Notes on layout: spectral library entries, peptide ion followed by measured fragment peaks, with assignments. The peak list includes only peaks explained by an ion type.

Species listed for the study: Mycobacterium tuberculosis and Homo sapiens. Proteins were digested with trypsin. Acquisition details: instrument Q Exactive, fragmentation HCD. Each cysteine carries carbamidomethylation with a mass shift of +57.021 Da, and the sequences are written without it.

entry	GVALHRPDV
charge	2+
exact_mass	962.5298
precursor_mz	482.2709
m/z (Th)  I(rel)  ion
110.071  34.6  imm(H)
112.087  13.3  imm(R-NH3)
129.102  100.0  a(2)
157.097  48.2  b(2)
157.133  14.3  int AL-CO
185.128  3.5  int AL
213.086  5.1  int PD
223.154  5.2  int LH-CO
228.133  26.0  b(3)
251.149  8.0  int LH
294.166  14.8  int HR
312.165  27.1  y(5)++
322.186  71.9  int ALH
330.164  6.0  y(3)
368.707  8.6  y(6)++
404.226  6.6  y(7)++
407.249  4.0  int LHR
469.238  3.8  y(4)-NH3
478.286  7.9  int ALHR
486.266  16.7  y(4)
506.245  8.6  int HRPD
623.324  48.7  y(5)
736.408  18.8  y(6)
807.444  34.0  y(7)
$$$$
Conf.: confident

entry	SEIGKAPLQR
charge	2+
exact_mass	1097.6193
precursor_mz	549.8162
m/z (Th)  I(rel)  ion
101.071  11.6  imm(Q)
102.055  10.5  imm(E)
112.087  13.8  imm(R-NH3)
158.092  5.9  y(1)-NH3
175.119  66.8  y(1)
189.087  43.1  a(2)
217.081  70.5  b(2)
257.159  11.5  int GKA
286.150  5.3  y(2)-NH3
370.245  6.4  int IGKA
385.237  13.7  y(7)++
441.777  21.4  y(8)++
496.284  13.3  y(4)-NH3
513.314  82.6  y(4)
584.351  70.7  y(5)
712.443  17.4  y(6)
769.466  100.0  y(7)
882.555  27.1  y(8)
924.520  13.8  b(9)
$$$$
Conf.: confident

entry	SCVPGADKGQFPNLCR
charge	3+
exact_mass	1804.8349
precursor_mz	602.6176
m/z (Th)  I(rel)  ion
101.071  5.2  imm(Q)
112.087  4.4  imm(R-NH3)
120.081  100.0  imm(F)
127.087  3.4  int PG-CO
129.066  3.4  int GA
133.043  6.1  imm(C(cam))
155.081  14.7  int PG
158.092  7.5  y(1)-NH3
175.118  29.6  y(1)
186.088  5.6  int GQ
212.102  3.8  int PN
220.074  8.0  a(2)
226.118  17.5  int PGA
244.128  5.4  int DK
248.069  41.2  b(2)
276.133  14.1  int QF
318.122  3.3  y(2)-NH3
335.148  4.1  y(2)
341.144  20.0  int PGAD
469.241  5.9  int PGADK
560.289  3.9  y(9)++
562.276  4.4  y(4)
642.299  4.9  y(5)-NH3
659.326  34.7  y(5)
681.831  4.4  y(12)++
721.851  4.5  y(13)-NH3++
730.356  28.1  y(13)++
806.397  14.8  y(6)
934.445  7.4  y(7)
974.450  3.3  y(8)-NH3
991.475  33.9  y(8)
1119.574  8.3  y(9)
$$$$
Conf.: confident